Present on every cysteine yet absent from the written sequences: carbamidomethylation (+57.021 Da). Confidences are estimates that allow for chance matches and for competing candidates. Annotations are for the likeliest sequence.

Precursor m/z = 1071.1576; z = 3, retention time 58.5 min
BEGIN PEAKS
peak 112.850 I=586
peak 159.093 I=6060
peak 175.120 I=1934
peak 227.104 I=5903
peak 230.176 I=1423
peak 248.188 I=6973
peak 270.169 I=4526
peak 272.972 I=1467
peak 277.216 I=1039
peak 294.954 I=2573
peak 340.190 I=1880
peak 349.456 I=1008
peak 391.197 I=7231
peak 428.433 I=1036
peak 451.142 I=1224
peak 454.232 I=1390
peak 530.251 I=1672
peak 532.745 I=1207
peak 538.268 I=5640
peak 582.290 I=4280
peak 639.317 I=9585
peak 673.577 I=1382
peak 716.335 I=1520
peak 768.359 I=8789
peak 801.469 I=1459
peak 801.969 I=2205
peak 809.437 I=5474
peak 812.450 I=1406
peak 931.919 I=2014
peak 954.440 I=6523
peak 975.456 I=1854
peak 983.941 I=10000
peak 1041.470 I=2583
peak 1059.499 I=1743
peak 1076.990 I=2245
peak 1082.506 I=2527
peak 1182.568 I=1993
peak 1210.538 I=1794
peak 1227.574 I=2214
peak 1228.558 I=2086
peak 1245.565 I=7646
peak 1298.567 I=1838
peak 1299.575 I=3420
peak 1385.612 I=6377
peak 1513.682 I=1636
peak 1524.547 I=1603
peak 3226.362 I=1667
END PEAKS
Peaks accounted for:
175.120 y(1)
391.197 y(3)
538.268 y(4)
639.317 y(5)
768.359 y(6)
954.440 y(7)
1082.506 y(8)
1298.567 y(10)
1385.612 y(11)
1513.682 y(12)
983.941 y(16)++
1076.990 y(17)++
716.335 b(7)
1059.499 b(10)
1245.565 b(11)
532.745 y(8)-H2O++
1041.470 b(10)-H2O
227.104 internal-PE
340.190 internal-PEL
454.232 internal-PELN
582.290 internal-PELNQ
159.093 imm W
Best candidate: SPSM[+15.9949]PSLNQTWPELNQSSEQWETFSER
Reliability: 0.99
Chemical formula: C138H203N37O50S
Calculated monoisotopic mass: 3210.4200 Da
Precursor mass error: +9.6 ppm
Explained intensity: 65%
Bond coverage: 13 of 26
Precursor neutral mass: 3210.451 Da
Order not fixed by the main ion series: S1-L7, N8-T10, P12-N15, S18-E19, S25-E26

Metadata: Sample organism: Homo sapiens. Proteins were subjected to digestion with trypsin. Peptide fragmentation: HCD.